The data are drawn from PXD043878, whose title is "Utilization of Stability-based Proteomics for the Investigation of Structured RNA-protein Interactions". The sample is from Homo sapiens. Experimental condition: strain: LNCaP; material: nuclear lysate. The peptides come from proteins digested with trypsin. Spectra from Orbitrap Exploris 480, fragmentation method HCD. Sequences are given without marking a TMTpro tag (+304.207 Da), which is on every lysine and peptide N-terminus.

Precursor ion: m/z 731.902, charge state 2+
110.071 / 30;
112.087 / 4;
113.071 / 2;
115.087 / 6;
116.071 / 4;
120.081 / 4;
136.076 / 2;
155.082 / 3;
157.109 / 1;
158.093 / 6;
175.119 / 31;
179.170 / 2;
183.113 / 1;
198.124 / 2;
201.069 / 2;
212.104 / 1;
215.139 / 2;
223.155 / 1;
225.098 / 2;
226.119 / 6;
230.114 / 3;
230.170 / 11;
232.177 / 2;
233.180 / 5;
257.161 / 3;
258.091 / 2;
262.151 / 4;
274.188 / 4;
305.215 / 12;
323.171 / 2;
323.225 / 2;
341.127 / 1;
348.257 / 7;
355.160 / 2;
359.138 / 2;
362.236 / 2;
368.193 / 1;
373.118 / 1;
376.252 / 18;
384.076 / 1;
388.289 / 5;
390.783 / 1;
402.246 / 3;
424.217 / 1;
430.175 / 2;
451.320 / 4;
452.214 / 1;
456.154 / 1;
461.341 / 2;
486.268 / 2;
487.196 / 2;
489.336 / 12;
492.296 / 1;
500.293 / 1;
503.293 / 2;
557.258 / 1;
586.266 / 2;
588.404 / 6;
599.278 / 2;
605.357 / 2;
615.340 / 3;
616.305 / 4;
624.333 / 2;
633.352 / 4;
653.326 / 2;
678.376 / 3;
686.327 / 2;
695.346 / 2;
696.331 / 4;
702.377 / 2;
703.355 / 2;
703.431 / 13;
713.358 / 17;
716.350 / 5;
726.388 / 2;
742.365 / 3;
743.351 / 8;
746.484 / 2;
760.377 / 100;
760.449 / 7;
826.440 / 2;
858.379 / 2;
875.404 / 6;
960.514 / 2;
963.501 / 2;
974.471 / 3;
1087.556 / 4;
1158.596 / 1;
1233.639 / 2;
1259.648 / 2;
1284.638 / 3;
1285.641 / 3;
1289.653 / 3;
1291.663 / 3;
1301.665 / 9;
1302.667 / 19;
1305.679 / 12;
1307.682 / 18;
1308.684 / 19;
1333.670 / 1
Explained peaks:
175.119: y1
274.188: y2
402.246: y3
503.293: y4
703.355: y6
760.377: y7
875.404: y8
974.471: y9
1087.556: y10
376.252: b1
489.336: b2
588.404: b3
703.431: b4
760.449: b5
960.514: b7
157.109: y1-H2O
158.093: y1-NH3
257.161: y2-NH3
486.268: y4-NH3
686.327: y6-NH3
742.365: y7-H2O
743.351: y7-NH3
858.379: y8-NH3
348.257: a1
461.341: a2
155.082: internal-GP
201.069: internal-PC
212.104: internal-TQ-H2O
230.114: internal-TQ
258.091: internal-GPC
359.138: internal-GPCT
373.118: internal-DGPC
430.175: internal-PCTQ
112.087: imm(R-NH3)
305.215: cleaved tag
Interpretation: ALVDGPCTQVR
Est. probability: 99%
Alternatives: -
Modifications: only the fixed ones
Chemical formula: C56[13C]7H108N16[15N]2O19S
Calculated mass: 1461.7934 Da
Backbone bonds with an ion: 9 of 10
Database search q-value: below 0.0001
Source protein: Large ribosomal subunit protein eL14 (RPL14, P50914)
Protein positions: 36-46
Observed mass: 1461.789 Da
Order taken from the database: P6-C7